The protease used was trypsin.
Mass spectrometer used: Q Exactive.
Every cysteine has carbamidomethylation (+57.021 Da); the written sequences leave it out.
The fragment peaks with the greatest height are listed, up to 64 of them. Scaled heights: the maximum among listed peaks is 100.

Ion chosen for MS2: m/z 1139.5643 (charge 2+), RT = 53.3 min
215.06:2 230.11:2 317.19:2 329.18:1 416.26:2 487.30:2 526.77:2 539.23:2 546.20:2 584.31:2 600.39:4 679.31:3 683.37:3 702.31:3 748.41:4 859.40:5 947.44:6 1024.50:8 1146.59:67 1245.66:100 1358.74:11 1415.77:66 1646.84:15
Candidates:
1) TQVESSCAGIVSCADILAVAAR, 0.99
Mods: only the fixed ones | Formula: C93H160N28O34S2 | Precursor error: +2.1 ppm | Intensity explained: 87% | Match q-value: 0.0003 | Neutral mass: 2277.114 Da | Order not fixed by the main ion series: T1-Q2, E4-S6, C7-A8, S12-I16, A20-R22
Fragment assignments: 230.11 (b2) | 317.19 (y3) | 329.18 (b3) | 416.26 (y4) | 487.30 (y5) | 600.39 (y6) | 1146.59 (y11) | 1245.66 (y12) | 1358.74 (y13) | 1415.77 (y14) | 1646.84 (y16)